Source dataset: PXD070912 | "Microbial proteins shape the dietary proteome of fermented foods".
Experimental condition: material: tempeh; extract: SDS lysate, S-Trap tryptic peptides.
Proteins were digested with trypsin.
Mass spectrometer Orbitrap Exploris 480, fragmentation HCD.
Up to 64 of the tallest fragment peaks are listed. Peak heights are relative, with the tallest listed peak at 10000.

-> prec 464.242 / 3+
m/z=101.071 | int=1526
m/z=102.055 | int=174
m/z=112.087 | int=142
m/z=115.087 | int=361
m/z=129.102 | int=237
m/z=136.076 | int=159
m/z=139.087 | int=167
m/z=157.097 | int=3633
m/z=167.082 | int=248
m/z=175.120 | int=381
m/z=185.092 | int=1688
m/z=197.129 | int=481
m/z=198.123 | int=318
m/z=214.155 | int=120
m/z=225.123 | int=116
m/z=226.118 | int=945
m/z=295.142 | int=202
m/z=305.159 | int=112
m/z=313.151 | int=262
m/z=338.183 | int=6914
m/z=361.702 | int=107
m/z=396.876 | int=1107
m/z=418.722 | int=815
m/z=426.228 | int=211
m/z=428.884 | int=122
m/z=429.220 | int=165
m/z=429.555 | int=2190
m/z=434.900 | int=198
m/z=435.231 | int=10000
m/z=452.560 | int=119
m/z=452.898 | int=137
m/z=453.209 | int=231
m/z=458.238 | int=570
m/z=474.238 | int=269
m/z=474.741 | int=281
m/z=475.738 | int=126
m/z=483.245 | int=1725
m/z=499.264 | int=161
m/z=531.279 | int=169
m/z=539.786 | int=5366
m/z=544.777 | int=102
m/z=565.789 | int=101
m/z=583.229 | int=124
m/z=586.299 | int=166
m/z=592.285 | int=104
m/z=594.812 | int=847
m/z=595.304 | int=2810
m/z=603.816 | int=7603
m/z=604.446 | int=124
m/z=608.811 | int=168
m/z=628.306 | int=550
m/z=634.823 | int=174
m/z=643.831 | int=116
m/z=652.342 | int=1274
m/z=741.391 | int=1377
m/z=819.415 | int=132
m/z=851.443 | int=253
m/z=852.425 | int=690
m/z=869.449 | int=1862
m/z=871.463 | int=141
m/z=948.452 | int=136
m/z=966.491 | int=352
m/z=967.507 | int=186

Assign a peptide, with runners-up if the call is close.
SPQLENLRDYR, almost certain, 99%

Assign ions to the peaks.
y10^3 435.231, y9^2 603.816, y2 338.183, y8^2 539.786, a2 157.097, y9-NH3^2 595.304, y7^2 483.245, b2 185.092, immonium Q 101.071, y10^2 652.342, int(PQ) 226.118, y9-H2O^2 594.812, y6^2 418.722, p-H2O^3 458.238, y1 175.120, int(PQ-CO) 198.123, y7-H2O^2 isotope 474.741, y7-H2O^2 474.238, b3 313.151, b2-H2O 167.082, y3 453.209, b3-H2O 295.142, immonium E 102.055, int(NLRD) 499.264, immonium Y 136.076, immonium R-NH3 112.087, y7-NH3 948.452, y6-NH3 819.415, y10-NH3^2 643.831, y4^2 305.159, y5^2 361.702, y4-NH3 592.285